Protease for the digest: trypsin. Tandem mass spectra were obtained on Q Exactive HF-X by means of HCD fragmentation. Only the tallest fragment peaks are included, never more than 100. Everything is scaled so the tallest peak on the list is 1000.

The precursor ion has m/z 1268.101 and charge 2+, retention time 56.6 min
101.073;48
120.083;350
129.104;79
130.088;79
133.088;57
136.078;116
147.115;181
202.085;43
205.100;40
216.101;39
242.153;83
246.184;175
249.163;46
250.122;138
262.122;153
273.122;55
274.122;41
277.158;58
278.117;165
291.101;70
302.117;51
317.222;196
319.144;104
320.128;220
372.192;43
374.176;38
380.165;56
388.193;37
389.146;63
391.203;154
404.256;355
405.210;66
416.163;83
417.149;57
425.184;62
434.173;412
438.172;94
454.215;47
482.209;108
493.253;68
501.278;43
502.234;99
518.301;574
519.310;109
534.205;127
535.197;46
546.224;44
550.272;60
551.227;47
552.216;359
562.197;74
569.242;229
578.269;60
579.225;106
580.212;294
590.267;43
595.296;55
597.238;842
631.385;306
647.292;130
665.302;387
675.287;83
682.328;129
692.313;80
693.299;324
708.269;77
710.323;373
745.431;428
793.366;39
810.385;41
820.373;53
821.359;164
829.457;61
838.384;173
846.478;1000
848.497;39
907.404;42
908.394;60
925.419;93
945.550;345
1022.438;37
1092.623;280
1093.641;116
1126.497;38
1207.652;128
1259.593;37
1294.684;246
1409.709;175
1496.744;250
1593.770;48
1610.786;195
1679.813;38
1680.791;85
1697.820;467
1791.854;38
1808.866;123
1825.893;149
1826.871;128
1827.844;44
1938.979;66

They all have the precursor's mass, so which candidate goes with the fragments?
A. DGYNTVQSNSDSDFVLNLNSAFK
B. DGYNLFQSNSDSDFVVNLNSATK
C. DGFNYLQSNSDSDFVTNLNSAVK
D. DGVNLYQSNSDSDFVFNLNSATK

DGFNYLQSNSDSDFVTNLNSAVK, labeled C.

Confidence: very high, 99%
What each peak is: 147.115 y(1) +K, 246.184 y(2) +V, 317.222 y(3) +A, 404.256 y(4) +S, 518.301 y(5) +N, 631.385 y(6) +L, 745.431 y(7) +N, 846.478 y(8) +T, 945.550 y(9) +V, 1092.623 y(10) +F, 1207.652 y(11) +D, 1294.684 y(12) +S, 1409.709 y(13) +D, 1496.744 y(14) +S, 1610.786 y(15) +N, 1697.820 y(16) +S, 1825.893 y(17) +Q, 1938.979 y(18) +L, 320.128 b(3) +DGF, 434.173 b(4) +N, 597.238 b(5) +Y, 710.323 b(6) +L, 838.384 b(7) +Q, 925.419 b(8) +S, 1126.497 b(10) +NS, 129.104 y(1)-H2O, 130.088 y(1)-NH3, 501.278 y(5)-NH3, 829.457 y(8)-NH3, 1593.770 y(15)-NH3, 1679.813 y(16)-H2O, 1680.791 y(16)-NH3, 1808.866 y(17)-NH3, 302.117 b(3)-H2O, 416.163 b(4)-H2O, 417.149 b(4)-NH3, 579.225 b(5)-H2O, 580.212 b(5)-NH3, 692.313 b(6)-H2O, 693.299 b(6)-NH3, 820.373 b(7)-H2O, 821.359 b(7)-NH3, 907.404 b(8)-H2O, 908.394 b(8)-NH3, 1022.438 b(9)-NH3, 569.242 a(5), 682.328 a(6), 810.385 a(7), 1259.593 precursor-NH3++, 202.085 int. SN, 205.100 int. GF, 216.101 int. QS, 242.153 int. LQ, 249.163 int. YL-CO, 250.122 int. NY-CO, 262.122 int. FN, 273.122 int. NSA, 277.158 int. YL, 278.117 int. NY, 319.144 int. GFN, 372.192 int. NSAV, 391.203 int. NYL, 425.184 int. FNY, 482.209 int. GFNY, 101.073 immonium Q, 120.083 immonium F, 136.078 immonium Y